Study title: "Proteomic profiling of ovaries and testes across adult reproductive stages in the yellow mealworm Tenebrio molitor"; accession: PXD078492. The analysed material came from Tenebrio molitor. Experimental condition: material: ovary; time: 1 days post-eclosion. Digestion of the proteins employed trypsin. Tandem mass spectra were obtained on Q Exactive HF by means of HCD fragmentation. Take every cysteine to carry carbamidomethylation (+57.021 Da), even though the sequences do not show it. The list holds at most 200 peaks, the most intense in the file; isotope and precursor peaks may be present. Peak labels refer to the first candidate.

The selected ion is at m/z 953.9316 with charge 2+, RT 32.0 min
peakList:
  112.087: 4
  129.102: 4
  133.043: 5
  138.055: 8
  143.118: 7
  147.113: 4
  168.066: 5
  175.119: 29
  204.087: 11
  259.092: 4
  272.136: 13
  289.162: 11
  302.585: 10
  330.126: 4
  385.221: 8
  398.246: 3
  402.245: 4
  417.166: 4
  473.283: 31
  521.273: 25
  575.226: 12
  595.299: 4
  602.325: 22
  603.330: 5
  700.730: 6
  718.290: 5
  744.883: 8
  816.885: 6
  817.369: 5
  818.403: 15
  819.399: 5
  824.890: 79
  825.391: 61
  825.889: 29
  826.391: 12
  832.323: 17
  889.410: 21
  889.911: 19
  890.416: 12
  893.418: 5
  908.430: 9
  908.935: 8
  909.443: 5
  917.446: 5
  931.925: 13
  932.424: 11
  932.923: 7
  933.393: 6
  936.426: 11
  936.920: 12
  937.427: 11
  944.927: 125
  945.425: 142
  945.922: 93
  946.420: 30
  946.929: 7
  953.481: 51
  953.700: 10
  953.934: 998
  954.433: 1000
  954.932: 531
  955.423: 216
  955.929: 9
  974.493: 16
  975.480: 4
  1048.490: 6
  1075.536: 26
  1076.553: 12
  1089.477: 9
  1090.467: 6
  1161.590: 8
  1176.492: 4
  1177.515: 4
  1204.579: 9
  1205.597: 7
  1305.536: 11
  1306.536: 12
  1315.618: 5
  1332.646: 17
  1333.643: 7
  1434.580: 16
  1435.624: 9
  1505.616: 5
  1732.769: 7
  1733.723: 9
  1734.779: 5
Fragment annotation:
m/z 175.119: y1
m/z 289.162: y2
m/z 402.245: y3
m/z 473.283: y4
m/z 602.325: y5
m/z 818.403: y7
m/z 974.493: y9
m/z 1075.536: y10
m/z 1204.579: y11
m/z 1332.646: y12
m/z 824.890: y14²⁺
m/z 889.410: y15²⁺
m/z 259.092: b2
m/z 575.226: b4
m/z 832.323: b6
m/z 1176.492: b10
m/z 1305.536: b11
m/z 1434.580: b12
m/z 1505.616: b13
m/z 272.136: y2-NH3
m/z 385.221: y3-NH3
m/z 1315.618: y12-NH3
m/z 944.927: p-H2O²⁺
m/z 953.934: p²⁺
m/z 112.087: imm(R-NH3)
m/z 133.043: imm(C(cam))
m/z 603.330: y5 isotope
m/z 819.399: y7 isotope
m/z 825.391: y14²⁺ isotope
m/z 825.889: y14²⁺ 2nd isotope
m/z 826.391: y14²⁺ 3rd isotope
m/z 889.911: y15²⁺ isotope
m/z 890.416: y15²⁺ 2nd isotope
m/z 945.425: p-H2O²⁺ isotope
m/z 945.922: p-H2O²⁺ 2nd isotope
m/z 946.420: p-H2O²⁺ 3rd isotope
m/z 954.433: p²⁺ isotope
m/z 954.932: p²⁺ 2nd isotope
m/z 1306.536: b11 isotope
m/z 1333.643: y12 isotope
Interpretation: EECRQETGVSEEAINR
Reliability: 0.99
Not ruled out: none
Mods: only the fixed ones | Elemental formula: C74H123N25O32S | Theoretical neutral mass: 1905.8487 Da | Intensity explained: 85% | Backbone bonds with an ion: 13 of 15 | Neutral mass: 1905.849 Da | Stretches of unproven order: C3-R4, G8-V9